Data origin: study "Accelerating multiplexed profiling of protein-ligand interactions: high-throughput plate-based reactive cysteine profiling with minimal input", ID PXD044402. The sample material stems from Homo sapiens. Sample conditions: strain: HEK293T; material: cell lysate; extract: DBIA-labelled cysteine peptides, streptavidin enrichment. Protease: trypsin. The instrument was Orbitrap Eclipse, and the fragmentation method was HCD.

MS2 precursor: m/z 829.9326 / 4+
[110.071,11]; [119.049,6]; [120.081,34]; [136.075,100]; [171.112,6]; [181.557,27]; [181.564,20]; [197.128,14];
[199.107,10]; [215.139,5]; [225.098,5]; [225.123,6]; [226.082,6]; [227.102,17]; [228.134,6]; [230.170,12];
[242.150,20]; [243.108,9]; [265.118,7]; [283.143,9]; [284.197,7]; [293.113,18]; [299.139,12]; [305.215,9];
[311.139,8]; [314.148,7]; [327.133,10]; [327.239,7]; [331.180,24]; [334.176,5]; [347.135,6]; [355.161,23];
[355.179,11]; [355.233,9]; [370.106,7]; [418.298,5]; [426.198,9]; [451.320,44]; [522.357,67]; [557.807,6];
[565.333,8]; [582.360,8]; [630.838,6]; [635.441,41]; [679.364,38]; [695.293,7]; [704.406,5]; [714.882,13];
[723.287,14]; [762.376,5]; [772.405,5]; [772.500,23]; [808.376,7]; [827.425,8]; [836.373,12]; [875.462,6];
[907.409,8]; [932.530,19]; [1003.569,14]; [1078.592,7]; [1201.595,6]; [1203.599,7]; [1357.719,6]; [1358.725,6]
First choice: LGLALNYSVFYYEIQNAPEQAC[Carbamidomethyl]HLAK[TMTpro] 0.99
Modified residues: carbamidomethylation on C22 and a TMTpro tag on K26
Monoisotopic mass: 3315.6923 Da
Intensity explained: 75%
Bonds covered: 14 of 25
Species: Homo sapiens
Ion assignments: 110.07 immonium H | 120.08 immonium F | 136.08 immonium Y | 171.11 b2 | 199.11 PE-CO internal | 227.10 PE internal | 228.13 LN internal | 242.15 IQ internal | 243.11 QN internal | 265.12 YE-CO internal | 283.14 FY-CO internal | 284.20 b3 | 293.11 YE internal | 299.14 YY-CO internal | 305.22 whole tag | 311.14 FY internal | 314.15 QNA internal | 327.13 YY internal | 327.24 a4 | 334.18 SVF internal | 355.16 PEQ internal | 355.23 b4 | 426.20 APEQ internal | 451.32 y1 | 522.36 y2 | 557.81 y7-NH3++ | 565.33 b6-NH3 | 582.36 b6 | 630.84 y8++ | 635.44 y3 | 679.36 y9++ | 714.88 y10++ | 723.29 PEQAC[Carbamidomethyl]H internal | 772.50 y4 | 827.43 y12-NH3++ | 932.53 y5 | 1003.57 y6 | 1078.59 b10 | 1357.72 y9 | 1358.73 y9 13C